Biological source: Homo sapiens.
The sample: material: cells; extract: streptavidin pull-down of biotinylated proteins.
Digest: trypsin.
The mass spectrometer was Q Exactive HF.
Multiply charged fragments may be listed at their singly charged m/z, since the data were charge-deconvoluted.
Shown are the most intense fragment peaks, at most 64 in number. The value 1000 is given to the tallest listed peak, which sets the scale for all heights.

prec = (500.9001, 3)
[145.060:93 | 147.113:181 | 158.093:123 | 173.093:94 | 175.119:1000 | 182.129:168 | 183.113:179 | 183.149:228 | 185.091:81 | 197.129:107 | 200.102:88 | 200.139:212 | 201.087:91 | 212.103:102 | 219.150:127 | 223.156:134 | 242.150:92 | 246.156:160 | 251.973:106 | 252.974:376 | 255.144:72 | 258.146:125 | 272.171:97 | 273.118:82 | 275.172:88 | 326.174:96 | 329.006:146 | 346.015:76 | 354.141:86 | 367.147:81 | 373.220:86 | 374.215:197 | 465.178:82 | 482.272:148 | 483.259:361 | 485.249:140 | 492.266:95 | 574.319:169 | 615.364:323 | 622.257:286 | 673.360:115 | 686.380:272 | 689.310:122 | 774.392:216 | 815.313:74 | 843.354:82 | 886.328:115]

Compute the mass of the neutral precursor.
Using (m/z − 1.00728) × 3, the mass is 1499.678 Da.

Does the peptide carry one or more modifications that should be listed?
Yes, list oxidation on M5.

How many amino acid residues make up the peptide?
It has 13 residues.

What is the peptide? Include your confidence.
ESHEM(ox)GQALQQAR, probability 0.99

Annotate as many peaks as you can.
y1 at 175.119, y2 at 246.156, y3 at 374.215, y5 at 615.364, b3 at 354.141, b8 at 886.328, y1-17 at 158.093, y4-17 at 485.249

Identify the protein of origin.
Sperm-associated antigen 5 (SPAG5, Q96R06), residues 489 to 501.